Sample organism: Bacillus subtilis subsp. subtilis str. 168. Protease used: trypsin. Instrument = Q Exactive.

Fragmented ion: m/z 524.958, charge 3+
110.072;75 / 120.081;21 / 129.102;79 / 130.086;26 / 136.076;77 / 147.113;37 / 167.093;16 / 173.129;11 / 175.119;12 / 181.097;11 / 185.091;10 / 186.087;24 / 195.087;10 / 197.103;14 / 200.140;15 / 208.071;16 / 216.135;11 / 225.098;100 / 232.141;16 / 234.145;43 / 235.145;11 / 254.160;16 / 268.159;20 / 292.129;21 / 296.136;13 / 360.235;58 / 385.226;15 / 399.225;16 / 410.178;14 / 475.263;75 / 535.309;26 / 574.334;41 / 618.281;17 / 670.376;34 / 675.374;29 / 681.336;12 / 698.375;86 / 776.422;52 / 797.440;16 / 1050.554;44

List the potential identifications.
{"HRLQYVTTVN[Deamidated]GRK": "99%"}

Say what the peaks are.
{"Imm-H": 110.07, "y1-H2O": 129.10, "y1-NH3": 130.09, "Imm-Y": 136.08, "y1": 147.11, "b4 2+": 268.16, "internal QY": 292.13, "y3": 360.24, "b6 2+": 399.23, "y4": 475.26, "b4": 535.31, "y5": 574.33, "a5": 670.38, "y6": 675.37, "b5": 698.38, "y7": 776.42, "b6": 797.44}

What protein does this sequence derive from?
UDP-N-acetylmuramoylalanine--D-glutamate ligase (murD, Q03522), residues 314 to 326.

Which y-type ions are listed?
y1, y3, y4, y5, y6 and y7.